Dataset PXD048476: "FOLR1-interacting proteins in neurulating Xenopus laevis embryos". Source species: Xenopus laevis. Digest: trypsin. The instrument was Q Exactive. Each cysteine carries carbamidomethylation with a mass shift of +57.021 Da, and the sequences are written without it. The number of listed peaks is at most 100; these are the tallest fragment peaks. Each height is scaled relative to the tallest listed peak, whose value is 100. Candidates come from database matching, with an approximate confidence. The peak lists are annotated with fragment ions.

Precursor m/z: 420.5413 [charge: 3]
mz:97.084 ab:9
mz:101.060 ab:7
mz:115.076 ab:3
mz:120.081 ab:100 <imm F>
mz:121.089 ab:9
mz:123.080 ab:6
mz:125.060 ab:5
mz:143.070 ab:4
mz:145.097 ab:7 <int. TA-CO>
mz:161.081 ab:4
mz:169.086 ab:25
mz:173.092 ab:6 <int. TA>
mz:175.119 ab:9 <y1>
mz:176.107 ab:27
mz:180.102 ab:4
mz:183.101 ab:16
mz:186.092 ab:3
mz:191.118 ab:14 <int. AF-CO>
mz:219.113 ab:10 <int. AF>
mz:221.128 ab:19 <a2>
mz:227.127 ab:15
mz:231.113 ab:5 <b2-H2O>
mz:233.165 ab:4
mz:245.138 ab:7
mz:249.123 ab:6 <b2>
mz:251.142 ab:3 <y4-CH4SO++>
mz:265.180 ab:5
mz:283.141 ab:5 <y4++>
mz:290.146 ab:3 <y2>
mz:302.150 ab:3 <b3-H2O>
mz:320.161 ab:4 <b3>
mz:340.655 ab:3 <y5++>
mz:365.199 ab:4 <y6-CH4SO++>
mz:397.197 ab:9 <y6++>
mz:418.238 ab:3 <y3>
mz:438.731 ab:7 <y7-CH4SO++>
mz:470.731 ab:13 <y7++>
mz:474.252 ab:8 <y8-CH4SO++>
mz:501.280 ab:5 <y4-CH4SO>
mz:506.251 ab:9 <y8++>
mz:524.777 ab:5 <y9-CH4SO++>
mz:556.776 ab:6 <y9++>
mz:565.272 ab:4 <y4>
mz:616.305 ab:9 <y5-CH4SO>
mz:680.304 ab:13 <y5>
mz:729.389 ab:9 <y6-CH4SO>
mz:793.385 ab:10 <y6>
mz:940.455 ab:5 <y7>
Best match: FTAFLDM[+15.9949]KDR - 99%
Calculated monoisotopic mass: 1258.6016 Da; Error: +0.4 ppm; Share of listed intensity explained: 67%; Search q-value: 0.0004; Order taken from the database: none